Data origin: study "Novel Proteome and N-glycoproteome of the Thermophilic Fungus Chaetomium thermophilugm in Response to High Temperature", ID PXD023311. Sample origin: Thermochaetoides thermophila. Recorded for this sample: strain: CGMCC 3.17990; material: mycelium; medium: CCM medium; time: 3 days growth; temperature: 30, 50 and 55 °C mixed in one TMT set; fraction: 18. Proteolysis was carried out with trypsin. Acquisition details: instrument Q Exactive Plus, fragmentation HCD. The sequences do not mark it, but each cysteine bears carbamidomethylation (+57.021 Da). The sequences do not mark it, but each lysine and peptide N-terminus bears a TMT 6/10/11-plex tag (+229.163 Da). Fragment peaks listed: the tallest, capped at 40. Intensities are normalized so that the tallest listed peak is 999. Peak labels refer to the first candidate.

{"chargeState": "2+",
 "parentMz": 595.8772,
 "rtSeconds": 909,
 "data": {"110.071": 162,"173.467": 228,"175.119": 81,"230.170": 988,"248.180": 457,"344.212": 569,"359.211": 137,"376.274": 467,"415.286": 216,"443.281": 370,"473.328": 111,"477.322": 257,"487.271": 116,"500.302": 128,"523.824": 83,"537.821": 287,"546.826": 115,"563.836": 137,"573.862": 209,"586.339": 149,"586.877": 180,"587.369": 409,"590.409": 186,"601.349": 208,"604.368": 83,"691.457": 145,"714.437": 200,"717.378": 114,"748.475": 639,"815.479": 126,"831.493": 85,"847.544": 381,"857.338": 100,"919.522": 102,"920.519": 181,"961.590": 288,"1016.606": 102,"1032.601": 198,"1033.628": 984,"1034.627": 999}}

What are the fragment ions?
y1 = 376.274; y2 = 477.322; y3 = 590.409; y4 = 691.457; y5 = 748.475; y6 = 847.544; b1 = 344.212; b2 = 443.281; b3 = 500.302; b4 = 601.349; b5 = 714.437; b6 = 815.479; a2 = 415.286; parent-H2O²⁺ = 586.877; parent-NH3²⁺ = 587.369; intact tag = 230.170

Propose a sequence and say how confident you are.
NVGTLTK
Match probability: 99%

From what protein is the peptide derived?
Putative ATP-binding cassette protein (CTHT_0067790, G0SGW3, Chaetomium thermophilum), residues 392 to 398.

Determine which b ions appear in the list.
b1, b2, b3, b4, b5 and b6.